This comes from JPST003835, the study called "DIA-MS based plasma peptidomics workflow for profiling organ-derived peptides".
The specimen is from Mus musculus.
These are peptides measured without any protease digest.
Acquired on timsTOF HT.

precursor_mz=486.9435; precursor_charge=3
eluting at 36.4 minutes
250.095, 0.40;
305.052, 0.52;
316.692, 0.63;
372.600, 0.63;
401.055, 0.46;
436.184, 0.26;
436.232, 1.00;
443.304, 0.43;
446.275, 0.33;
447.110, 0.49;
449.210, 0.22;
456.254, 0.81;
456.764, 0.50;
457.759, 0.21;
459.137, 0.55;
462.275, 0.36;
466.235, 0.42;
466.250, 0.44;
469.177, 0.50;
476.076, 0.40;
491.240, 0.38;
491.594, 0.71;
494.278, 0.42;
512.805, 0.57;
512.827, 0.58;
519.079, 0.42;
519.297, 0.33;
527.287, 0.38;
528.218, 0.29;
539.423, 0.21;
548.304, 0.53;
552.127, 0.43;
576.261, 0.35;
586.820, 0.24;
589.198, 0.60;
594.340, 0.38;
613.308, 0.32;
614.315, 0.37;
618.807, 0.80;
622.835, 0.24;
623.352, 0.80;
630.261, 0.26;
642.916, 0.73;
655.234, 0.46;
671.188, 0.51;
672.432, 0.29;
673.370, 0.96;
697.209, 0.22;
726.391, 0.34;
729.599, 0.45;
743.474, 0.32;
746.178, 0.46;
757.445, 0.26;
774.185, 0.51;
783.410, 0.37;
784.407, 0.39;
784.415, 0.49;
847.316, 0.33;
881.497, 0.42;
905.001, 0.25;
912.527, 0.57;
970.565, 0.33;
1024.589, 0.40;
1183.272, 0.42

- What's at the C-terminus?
  Serine, S.

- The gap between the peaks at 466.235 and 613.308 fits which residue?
  Spacing 147.073 -> phenylalanine (F), residue mass 147.068.

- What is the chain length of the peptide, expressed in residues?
  It contains 13 residues.

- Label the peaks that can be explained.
  466.235: y4, 613.308: y5 +F, 726.391: y6 +I, 783.410: y7 +G, 456.254: y8 2+ +K, 1024.589: y9 +I, 512.805: y9 2+, 594.340: y10 2+ +Y, 622.835: y11 2+ +G, 673.370: y12 2+ +T, 548.304: b5, 449.210: y4-NH3, 614.315: y11-NH3 2+

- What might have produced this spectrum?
  1. LTGYIKGIFGFRS, 0.99

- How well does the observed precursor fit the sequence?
  Calculation gives m/z 486.9416, hence an error of +3.8 ppm.

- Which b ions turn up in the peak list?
  b5.

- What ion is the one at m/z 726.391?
  Assignment for m/z 726.391: y6, i.e. the last 6 residues (IFGFRS), charge 1+.

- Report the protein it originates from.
  Signal recognition particle subunit SRP68 (Srp68, Q8BMA6), residues 613 to 625.